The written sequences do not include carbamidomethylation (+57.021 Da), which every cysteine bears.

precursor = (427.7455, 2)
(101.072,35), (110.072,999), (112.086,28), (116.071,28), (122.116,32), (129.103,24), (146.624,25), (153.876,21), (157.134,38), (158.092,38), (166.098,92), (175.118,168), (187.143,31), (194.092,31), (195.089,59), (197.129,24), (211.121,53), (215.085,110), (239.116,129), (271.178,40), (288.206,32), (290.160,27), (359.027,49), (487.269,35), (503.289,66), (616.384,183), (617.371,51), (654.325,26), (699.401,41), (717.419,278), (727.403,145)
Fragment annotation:
101.072,immonium Q
110.072,immonium H
112.086,immonium R-NH3
158.092,y1-NH3
175.118,y1
211.121,a2
239.116,b2
271.178,y2-NH3
288.206,y2
503.289,y4
616.384,y5
699.401,y6-H2O
717.419,y6
Leading candidate: HTLSQLR (high)
Modifications: none
Chemical formula: C36H63N13O11
Precursor error: -0.6 ppm
Cleavages seen: 5 of 6
Taxon: Mycobacterium tuberculosis
Precursor neutral mass: 853.476 Da

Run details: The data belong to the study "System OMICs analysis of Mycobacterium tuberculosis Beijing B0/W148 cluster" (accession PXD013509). The analysed material came from Mycobacterium tuberculosis. Sample details: material: cells; medium: Middlebrook 7H9 with OADC; extract: whole-cell lysate, in-gel trypsin digest. Enzyme used for proteolysis: trypsin. Spectra from Q Exactive.